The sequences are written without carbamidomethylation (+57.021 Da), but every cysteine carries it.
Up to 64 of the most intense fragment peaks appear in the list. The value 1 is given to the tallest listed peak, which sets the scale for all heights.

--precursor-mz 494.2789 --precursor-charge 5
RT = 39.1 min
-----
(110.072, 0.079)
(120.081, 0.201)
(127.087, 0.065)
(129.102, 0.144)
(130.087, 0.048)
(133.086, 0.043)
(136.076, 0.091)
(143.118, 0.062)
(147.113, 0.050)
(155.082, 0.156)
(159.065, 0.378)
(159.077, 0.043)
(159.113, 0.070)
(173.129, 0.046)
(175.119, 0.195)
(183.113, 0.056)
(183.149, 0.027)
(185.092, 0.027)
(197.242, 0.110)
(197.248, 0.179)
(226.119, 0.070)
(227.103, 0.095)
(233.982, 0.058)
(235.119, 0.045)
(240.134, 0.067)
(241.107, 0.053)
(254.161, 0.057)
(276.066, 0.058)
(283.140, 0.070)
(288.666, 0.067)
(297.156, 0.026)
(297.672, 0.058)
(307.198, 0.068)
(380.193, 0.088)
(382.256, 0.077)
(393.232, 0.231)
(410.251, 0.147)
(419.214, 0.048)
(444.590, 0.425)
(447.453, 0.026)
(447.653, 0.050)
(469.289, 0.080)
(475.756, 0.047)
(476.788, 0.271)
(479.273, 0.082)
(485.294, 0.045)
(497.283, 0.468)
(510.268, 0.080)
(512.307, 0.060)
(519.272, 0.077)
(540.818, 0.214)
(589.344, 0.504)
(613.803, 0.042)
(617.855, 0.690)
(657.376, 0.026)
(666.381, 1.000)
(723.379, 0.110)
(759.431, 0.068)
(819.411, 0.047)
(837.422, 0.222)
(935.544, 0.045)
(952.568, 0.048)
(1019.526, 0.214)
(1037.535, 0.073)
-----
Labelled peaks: y1+ +R = 175.119, y3+++ +GR = 130.087, y4+ +P = 485.294, y5++ +K = 307.198, y8+ +PLE = 952.568, y8++ = 476.788, y9++ +A = 512.307, y10++ +G = 540.818, y11++ +P = 589.344, y11+++ = 393.232, y12++ +G = 617.855, y13++ +P = 666.381, y13+++ = 444.590, y15++ +SV = 759.431, b2+ +RP = 254.161, b4+ +GV = 410.251, b5+ +S = 497.283, b6++ +P = 297.672, b7+ +E = 723.379, b9+ +GG = 837.422, b9++ = 419.214, b10++ +L = 475.756, b11+ +S = 1037.535, b11++ = 519.272, y8-NH3+ = 935.544, y13-H2O++ = 657.376, b5-H2O+ = 479.273, b6-H2O++ = 288.666, b9-H2O+ = 819.411, b11-H2O+ = 1019.526, b11-H2O++ = 510.268, a4+ = 382.256, a5+ = 469.289, int PG-CO = 127.087, int PG = 155.082, int SP = 185.092, int PGA = 226.119, int PE = 227.103, int GPGA = 283.140, int PGPGA = 380.193
Proposed peptides: {"RPGVSPEGGLSVPGPGAPLEKPGRR": "99%"}
Molecular formula: C107H179N35O32
Protein's organism: Homo sapiens
Residues whose order the peaks leave open: R1-P2, G3-V4, P18-E20, G23-R24

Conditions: Biological source: Homo sapiens. Sample conditions: strain: HEK293; material: cells; fraction: 02. enzyme=trypsin. Fragmentation | HCD.